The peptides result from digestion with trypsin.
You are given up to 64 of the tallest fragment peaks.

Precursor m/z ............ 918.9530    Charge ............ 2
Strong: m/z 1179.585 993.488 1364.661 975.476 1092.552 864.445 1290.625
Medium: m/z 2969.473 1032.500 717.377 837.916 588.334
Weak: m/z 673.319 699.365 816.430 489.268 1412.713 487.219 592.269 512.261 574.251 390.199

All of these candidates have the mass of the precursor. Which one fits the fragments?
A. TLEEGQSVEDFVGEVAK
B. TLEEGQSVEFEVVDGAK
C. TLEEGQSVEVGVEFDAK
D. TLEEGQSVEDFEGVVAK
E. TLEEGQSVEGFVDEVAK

B, TLEEGQSVEFEVVDGAK. Series b and y, matched ions: 5 for A, 9 for B, 5 for C, 5 for D and 5 for E.

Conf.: 0.99
Ion assignments: y4 (390.199) | y5 +V (489.268) | y6 +V (588.334) | y7 +E (717.377) | y8 +F (864.445) | y9 +E (993.488) | y10 +V (1092.552) | y11 +S (1179.585) | y13 +GQ (1364.661) | y7-H2O (699.365) | y9-H2O (975.476) | y12-NH3 (1290.625)